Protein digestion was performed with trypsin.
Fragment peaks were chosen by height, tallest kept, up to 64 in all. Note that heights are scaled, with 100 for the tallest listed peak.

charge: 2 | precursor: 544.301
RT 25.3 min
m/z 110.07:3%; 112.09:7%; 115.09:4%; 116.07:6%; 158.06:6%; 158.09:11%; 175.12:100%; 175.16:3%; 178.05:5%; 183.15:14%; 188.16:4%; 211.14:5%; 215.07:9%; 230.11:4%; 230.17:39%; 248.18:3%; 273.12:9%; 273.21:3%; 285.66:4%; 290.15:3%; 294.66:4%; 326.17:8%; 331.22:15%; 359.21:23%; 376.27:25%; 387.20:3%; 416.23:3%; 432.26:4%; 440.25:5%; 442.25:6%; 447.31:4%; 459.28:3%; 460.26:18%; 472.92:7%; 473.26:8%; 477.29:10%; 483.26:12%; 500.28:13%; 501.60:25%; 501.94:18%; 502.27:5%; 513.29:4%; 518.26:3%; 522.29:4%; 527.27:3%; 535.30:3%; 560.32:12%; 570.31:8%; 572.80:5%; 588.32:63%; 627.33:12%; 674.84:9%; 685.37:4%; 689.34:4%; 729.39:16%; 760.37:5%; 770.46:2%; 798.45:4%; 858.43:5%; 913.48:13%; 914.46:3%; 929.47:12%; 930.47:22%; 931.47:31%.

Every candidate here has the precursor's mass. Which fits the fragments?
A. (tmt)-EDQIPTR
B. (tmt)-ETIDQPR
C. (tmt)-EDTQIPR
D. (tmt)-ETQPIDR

D fits best. For the b and y ions, the match counts are 4 for A, 5 for B, 4 for C and 10 for D.

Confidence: 0.99
Fragment assignments: immonium R-17 at 112.09 | y1-17 at 158.09 | y1 at 175.12 | PI-28 internal at 183.15 | PI internal at 211.14 | TQ internal at 230.11 | intact tag at 230.17 | y2-17 at 273.12 | y2 at 290.15 | PID internal at 326.17 | a1 at 331.22 | b1 at 359.21 | a2 at 432.26 | TQPI internal at 440.25 | b2-18 at 442.25 | b2 at 460.26 | y4-17 at 483.26 | y4 at 500.28 | parent-18(2+) at 535.30 | a3 at 560.32 | b3-18 at 570.31 | b3 at 588.32 | b4 at 685.37 | y6 at 729.39 | a5 at 770.46 | b5 at 798.45 | b6 at 913.48